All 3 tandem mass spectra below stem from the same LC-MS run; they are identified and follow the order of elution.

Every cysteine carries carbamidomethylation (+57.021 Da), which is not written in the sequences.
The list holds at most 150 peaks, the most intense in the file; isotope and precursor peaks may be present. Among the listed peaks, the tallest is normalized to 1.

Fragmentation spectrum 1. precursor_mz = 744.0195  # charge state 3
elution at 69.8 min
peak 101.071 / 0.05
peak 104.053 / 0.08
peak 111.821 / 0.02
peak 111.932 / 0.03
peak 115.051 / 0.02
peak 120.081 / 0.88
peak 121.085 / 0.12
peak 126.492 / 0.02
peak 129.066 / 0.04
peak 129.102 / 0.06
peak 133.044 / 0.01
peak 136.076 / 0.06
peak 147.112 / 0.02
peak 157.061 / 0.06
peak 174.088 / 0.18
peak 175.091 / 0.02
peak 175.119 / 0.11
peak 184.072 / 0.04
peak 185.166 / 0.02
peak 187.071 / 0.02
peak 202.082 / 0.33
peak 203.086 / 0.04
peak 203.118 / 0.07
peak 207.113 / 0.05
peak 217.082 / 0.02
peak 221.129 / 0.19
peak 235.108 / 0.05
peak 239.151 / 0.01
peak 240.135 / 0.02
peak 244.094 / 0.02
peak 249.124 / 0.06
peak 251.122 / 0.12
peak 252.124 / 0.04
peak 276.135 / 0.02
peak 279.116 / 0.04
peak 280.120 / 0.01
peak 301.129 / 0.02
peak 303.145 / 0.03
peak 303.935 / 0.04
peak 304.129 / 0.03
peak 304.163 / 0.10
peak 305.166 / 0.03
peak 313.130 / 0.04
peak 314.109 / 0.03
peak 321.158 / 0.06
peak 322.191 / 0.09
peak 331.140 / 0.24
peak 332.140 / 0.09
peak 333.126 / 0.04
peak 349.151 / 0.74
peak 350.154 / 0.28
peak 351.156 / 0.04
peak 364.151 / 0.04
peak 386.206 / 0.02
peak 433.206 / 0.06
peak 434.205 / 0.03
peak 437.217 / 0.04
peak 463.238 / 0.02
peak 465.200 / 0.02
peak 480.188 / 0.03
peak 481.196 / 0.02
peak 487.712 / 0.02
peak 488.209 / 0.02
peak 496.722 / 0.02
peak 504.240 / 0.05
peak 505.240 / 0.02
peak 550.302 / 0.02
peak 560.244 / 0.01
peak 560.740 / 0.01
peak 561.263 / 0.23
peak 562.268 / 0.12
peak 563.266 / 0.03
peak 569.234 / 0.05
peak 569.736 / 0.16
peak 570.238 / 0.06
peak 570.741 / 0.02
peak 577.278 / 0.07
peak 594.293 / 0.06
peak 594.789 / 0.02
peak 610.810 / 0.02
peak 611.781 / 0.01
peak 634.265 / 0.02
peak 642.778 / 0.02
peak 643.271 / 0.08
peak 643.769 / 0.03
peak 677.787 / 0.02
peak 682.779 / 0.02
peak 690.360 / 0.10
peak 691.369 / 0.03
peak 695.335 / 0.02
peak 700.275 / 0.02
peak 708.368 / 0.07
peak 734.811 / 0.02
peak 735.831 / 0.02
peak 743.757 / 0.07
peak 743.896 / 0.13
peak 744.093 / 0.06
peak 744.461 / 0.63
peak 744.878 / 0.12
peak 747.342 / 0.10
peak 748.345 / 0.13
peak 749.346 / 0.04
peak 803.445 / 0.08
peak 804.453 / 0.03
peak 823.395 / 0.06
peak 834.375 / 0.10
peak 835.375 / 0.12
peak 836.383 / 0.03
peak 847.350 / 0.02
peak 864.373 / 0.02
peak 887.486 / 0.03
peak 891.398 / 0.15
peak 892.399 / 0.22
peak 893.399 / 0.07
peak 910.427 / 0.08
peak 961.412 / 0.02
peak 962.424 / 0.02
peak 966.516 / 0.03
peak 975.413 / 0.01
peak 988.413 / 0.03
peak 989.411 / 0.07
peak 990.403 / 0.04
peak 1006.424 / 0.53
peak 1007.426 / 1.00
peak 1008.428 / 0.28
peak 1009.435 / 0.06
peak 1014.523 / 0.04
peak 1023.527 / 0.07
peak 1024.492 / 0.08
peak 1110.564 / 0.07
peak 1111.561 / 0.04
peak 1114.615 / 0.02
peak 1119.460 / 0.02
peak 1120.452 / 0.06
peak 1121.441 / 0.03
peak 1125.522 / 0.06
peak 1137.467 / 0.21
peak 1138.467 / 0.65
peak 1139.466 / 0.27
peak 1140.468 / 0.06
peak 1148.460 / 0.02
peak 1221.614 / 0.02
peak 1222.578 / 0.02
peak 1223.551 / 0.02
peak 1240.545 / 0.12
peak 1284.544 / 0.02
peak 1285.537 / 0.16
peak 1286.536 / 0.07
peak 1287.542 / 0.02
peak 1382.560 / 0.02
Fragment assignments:
- 147.112: y1
- 463.238: y4
- 577.278: y5
- 690.360: y6
- 803.445: y7
- 966.516: y8
- 1023.527: y9
- 1110.564: y10
- 386.206: b3
- 864.373: b7
- 496.722: b8²⁺
- 560.740: b9²⁺
- 129.102: y1-H2O
- 560.244: y5-NH3
- 1221.614: y11-NH3
- 610.810: y11-H2O²⁺
- 239.151: b2-H2O
- 240.135: b2-NH3
- 120.081: b2-H2O²⁺
- 700.275: b6-NH3
- 847.350: b7-NH3
- 975.413: b8-NH3
- 487.712: b8-H2O²⁺
- 488.209: b8-NH3²⁺
- 101.071: a1
- 104.053: imm(M)
- 133.044: imm(C(cam))
- 136.076: imm(Y)
- 691.369: y6+i
- 804.453: y7+i
- 1111.561: y10+i
Possible identities:
* QKENGCFQQSGYLLNNAMK, 99%
Formula: C94H148N28O31S2
Matched intensity: 15%
Likely co-fragmented peptide: NSFMNGSWGAEER/2 at m/z 742.82, with y1 175.119, b2 202.082, y2 304.163, b3 349.151, y3 433.206, y4 504.240, y5 561.263, y6 747.342, y7 834.375, y8 891.398

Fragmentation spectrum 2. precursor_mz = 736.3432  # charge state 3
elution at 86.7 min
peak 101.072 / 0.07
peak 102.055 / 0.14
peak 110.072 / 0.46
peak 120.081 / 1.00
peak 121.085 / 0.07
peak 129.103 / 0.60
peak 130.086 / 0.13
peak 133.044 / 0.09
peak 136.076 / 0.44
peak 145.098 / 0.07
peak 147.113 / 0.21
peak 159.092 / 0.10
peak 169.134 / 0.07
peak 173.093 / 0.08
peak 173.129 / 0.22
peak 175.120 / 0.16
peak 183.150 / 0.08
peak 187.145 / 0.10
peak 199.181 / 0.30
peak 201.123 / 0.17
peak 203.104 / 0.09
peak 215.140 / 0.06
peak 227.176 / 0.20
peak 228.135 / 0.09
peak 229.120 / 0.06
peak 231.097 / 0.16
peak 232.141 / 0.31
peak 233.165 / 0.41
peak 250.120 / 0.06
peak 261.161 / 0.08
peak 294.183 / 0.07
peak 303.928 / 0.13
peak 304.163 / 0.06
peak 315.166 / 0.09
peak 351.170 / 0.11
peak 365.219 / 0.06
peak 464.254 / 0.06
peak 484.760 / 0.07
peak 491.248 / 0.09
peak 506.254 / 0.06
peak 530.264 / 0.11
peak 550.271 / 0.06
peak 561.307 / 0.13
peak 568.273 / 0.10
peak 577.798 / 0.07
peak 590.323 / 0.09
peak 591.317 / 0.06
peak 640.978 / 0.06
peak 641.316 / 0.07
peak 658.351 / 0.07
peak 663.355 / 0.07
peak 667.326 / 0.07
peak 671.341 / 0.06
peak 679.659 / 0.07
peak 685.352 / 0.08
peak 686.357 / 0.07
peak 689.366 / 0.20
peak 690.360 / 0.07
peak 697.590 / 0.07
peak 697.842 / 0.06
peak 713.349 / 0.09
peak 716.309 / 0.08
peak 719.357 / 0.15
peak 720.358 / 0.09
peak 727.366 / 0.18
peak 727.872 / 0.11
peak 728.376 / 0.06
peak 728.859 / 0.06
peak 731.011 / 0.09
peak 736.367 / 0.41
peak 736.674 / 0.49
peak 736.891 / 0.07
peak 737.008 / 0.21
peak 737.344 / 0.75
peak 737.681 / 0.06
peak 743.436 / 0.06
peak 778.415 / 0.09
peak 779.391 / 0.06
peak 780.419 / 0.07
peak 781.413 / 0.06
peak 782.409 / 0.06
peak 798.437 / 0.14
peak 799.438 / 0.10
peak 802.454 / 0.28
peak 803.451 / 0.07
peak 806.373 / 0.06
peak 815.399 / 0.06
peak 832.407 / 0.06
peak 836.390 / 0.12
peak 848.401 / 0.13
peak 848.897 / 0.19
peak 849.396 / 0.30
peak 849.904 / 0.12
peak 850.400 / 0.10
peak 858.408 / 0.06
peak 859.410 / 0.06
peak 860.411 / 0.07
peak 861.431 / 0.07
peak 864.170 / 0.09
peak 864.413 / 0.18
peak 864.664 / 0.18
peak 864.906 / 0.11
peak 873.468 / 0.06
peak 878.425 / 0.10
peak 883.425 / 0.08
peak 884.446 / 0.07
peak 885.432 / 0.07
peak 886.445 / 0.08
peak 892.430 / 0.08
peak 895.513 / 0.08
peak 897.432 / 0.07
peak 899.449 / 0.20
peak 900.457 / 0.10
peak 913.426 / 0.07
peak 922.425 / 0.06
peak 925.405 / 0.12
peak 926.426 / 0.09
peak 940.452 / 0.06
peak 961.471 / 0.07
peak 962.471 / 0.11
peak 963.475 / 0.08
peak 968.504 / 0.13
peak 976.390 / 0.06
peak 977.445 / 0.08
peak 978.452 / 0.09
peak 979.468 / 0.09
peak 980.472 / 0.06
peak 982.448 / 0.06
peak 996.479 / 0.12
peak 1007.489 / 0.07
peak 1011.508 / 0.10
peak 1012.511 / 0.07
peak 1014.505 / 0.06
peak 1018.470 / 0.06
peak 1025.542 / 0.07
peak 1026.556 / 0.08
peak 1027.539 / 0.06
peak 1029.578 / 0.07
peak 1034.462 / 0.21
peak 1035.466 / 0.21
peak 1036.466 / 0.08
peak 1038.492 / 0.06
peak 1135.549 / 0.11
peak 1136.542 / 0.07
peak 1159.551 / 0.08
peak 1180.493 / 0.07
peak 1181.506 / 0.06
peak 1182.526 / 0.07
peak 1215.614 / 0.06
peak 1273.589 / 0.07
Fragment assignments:
- 147.113: y1
- 294.183: y2
- 365.219: y3
- 899.449: y7
- 1027.539: y8
- 173.093: b2
- 716.309: b6
- 976.390: b8
- 1180.493: b10
- 129.103: y1-H2O
- 130.086: y1-NH3
- 590.323: y5-NH3
- 719.357: y6-NH3
- 883.425: y14-NH3²⁺
- 145.098: a2
- 101.072: imm(Q)
- 102.055: imm(E)
- 110.072: imm(H)
- 120.081: imm(F)
- 136.076: imm(Y)
- 121.085: imm(F)+i
- 720.358: y6-NH3+i
- 900.457: y7+i
- 1181.506: b10+i
Possible identities:
* TADHQYMEGFKYELEAFK, 90%
Formula: C101H143N23O31S
Matched intensity: 24%

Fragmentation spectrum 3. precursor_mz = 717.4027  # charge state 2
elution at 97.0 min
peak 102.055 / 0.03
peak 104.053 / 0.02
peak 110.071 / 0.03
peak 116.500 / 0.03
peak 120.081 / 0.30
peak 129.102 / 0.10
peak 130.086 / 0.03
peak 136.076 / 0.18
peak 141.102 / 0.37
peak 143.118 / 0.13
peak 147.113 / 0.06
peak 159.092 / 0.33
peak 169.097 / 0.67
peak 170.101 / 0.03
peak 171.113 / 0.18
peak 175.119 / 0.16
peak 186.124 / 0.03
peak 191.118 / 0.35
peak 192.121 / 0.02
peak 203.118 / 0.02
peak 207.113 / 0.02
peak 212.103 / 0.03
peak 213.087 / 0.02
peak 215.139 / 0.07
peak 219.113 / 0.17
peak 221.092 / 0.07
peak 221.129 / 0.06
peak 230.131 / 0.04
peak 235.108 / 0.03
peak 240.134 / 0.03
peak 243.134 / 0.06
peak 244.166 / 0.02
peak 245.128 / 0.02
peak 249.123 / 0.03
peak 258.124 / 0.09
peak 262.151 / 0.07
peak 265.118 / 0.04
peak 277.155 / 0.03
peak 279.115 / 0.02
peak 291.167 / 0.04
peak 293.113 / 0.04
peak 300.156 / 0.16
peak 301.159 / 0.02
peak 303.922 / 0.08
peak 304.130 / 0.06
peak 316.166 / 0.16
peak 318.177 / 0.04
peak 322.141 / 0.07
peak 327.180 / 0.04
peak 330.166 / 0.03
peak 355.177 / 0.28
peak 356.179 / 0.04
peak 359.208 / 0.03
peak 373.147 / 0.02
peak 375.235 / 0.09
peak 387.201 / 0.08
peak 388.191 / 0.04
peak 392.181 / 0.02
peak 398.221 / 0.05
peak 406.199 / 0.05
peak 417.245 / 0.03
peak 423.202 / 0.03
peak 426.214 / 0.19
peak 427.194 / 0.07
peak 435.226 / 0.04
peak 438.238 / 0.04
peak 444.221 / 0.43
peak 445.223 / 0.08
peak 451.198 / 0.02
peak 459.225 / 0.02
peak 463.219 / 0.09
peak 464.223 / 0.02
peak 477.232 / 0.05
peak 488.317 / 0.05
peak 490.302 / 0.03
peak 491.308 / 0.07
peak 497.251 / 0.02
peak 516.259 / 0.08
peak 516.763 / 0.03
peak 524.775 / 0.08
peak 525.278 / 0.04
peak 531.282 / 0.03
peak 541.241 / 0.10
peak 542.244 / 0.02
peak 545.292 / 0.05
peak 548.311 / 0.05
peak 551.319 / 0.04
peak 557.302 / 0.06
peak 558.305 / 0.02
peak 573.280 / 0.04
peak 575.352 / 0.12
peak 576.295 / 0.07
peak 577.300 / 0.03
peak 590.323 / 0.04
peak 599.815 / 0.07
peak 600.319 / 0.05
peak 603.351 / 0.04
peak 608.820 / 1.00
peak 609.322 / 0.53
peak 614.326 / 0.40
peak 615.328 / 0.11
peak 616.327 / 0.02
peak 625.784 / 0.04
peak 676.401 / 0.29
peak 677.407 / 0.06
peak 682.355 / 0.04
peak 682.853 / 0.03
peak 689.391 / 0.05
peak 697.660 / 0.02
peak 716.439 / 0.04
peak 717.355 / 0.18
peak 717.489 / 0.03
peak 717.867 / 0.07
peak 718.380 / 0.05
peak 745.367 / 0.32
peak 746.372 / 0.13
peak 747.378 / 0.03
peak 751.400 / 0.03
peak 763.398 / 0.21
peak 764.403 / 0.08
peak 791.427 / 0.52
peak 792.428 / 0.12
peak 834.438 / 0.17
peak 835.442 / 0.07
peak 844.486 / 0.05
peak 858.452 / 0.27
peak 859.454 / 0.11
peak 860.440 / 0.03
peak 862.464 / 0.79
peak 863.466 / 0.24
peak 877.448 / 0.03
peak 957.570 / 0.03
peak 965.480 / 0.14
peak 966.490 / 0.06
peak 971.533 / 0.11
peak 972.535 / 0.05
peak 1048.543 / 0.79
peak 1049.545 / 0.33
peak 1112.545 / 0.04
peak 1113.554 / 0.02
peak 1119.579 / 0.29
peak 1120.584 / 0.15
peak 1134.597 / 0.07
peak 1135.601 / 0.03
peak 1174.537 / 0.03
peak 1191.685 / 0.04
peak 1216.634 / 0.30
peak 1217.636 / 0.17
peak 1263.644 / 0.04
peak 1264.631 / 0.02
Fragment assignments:
- 147.113: y1
- 318.177: y3
- 417.245: y4
- 603.351: y6
- 844.486: y8
- 957.570: y9
- 1191.685: y11
- 243.134: b2
- 330.166: b3
- 477.232: b4
- 590.323: b5
- 129.102: y1-H2O
- 130.086: y1-NH3
- 459.225: b4-H2O
- 215.139: a2
- 102.055: imm(E)
- 120.081: imm(F)
Possible identities:
* LESFLQLSVVGNK, 90%
Formula: C65H108N16O20
Matched intensity: 6%
Likely co-fragmented peptide: AFPAWADTSILSR/2 at m/z 717.87, with y1 175.119, b2 219.113, y2 262.151, b3 316.166, y3 375.235, b4 387.201, y4 488.317, b5 573.280, y5 575.352, y6 676.401, y7 791.427, y8 862.464, y9 1048.543, y10 1119.579, y11 1216.634

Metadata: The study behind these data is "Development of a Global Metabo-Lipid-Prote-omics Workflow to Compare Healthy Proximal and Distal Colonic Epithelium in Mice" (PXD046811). The biological material was derived from Mus musculus. Experimental condition: genotype: wild type; health: healthy. Cleaved with trypsin. Fragment spectra were generated by HCD and measured on Q Exactive HF-X.